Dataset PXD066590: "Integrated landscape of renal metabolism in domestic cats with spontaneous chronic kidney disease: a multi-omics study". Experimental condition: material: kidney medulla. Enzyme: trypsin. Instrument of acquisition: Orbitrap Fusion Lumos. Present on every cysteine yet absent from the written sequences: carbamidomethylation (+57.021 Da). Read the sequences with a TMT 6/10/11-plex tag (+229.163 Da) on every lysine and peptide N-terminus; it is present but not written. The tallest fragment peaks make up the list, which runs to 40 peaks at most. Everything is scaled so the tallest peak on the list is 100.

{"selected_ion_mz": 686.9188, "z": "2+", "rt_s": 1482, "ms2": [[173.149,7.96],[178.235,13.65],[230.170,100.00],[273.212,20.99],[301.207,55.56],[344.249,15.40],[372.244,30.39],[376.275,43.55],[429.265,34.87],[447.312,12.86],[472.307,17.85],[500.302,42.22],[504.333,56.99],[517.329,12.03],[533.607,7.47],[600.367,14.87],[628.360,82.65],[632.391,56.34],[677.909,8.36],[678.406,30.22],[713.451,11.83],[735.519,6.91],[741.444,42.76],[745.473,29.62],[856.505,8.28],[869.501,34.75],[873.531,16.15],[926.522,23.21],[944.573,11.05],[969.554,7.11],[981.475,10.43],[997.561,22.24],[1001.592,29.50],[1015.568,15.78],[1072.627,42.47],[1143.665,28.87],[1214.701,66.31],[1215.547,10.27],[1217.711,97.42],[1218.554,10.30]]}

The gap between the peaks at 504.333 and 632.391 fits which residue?
Spacing 128.058 -> glutamine (Q), residue mass 128.059.

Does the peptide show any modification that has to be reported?
The answer is no.

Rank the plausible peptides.
AAGAQIQGAK [almost certain]

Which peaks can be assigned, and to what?
whole tag 230.170 | a1+ 273.212 | b1+ 301.207 | a2+ 344.249 | b2+ 372.244 | y1+ 376.275 | b3+ 429.265 | y2+ 447.312 | a4+ 472.307 | b4+ 500.302 | y3+ 504.333 | a5+ 600.367 | b5+ 628.360 | y4+ 632.391 | parent-H2O++ 677.909 | parent-NH3++ 678.406 | a6+ 713.451 | b6+ 741.444 | y5+ 745.473 | y6-NH3+ 856.505 | b7+ 869.501 | y6+ 873.531 | b8+ 926.522 | y7+ 944.573 | b9+ 997.561 | y8+ 1001.592 | y9+ 1072.627

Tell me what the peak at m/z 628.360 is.
Peak at m/z 628.360, assigned b5+: the first 5 residues (AAGAQ), charge 1+.

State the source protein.
proton-translocating NAD(P)(+) transhydrogenase (NNT, A0ABI7ZK95), residues 110 to 119.